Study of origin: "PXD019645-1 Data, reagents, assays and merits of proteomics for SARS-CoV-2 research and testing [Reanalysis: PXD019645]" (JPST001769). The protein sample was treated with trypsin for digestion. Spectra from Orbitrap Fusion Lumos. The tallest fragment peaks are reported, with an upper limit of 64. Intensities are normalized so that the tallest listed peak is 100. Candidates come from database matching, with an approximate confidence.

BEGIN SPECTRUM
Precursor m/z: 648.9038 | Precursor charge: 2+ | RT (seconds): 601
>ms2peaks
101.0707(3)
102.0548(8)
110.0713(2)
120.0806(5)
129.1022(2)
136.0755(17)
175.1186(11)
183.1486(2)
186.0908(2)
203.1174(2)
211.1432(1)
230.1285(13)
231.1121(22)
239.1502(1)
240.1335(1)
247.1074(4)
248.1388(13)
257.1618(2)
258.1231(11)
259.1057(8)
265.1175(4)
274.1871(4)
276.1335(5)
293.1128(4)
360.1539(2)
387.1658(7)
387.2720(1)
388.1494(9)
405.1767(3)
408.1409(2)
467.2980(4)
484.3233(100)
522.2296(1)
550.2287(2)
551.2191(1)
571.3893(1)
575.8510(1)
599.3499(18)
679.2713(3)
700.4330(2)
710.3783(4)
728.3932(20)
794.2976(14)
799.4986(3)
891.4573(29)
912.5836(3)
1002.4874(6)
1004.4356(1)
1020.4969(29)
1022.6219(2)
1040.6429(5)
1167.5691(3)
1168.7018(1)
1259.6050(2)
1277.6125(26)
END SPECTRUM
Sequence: KQQLVELGLLR, highly likely, 90%
Modifications: none
Elemental formula: C58H105N17O16
Mass error: +0.4 ppm
Matched intensity: 9%
Backbone bonds with an ion: 7 of 10
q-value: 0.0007
Identified fragments: [(101.07, "imm. Q"), (102.05, "imm. E"), (175.12, "y1"), (239.15, "b2-H2O"), (240.13, "b2-NH3"), (257.16, "b2"), (571.39, "y5"), (575.85, "y10-H2O^2+"), (700.43, "y6"), (799.50, "y7"), (912.58, "y8"), (1040.64, "y9"), (1168.70, "y10")]